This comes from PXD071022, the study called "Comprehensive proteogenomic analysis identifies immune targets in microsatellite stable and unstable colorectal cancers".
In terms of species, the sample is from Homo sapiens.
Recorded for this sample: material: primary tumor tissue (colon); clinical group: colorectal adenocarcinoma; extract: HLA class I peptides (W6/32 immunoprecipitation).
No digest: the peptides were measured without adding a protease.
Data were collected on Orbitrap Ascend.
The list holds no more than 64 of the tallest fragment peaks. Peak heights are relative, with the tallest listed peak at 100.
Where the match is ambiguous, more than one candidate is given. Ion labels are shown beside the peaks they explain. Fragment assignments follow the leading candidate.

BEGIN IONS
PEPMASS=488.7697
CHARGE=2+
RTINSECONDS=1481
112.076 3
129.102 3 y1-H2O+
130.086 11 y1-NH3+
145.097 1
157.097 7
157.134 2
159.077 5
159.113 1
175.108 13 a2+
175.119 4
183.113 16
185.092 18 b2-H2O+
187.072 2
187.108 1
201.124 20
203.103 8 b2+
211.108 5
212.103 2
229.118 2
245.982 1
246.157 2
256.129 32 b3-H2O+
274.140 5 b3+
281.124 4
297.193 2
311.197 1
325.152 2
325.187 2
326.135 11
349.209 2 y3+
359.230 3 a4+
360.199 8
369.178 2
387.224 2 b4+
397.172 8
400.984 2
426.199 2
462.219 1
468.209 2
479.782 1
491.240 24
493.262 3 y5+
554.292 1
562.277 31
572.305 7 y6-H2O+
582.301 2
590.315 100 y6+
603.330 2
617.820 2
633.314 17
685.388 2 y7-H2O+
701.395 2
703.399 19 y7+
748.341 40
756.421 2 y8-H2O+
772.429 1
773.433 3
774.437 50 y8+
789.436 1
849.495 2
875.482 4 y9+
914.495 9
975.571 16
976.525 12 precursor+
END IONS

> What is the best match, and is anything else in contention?
TTALPGSTTK, probability 99%
Apparently also in the isolation window: EVDAAMNAR (2+), giving y1+ 175.119, b2+ 229.118, y2+ 246.157, y3+ 360.199, y4+ 491.240, y5+ 562.277, y6+ 633.314, y7+ 748.341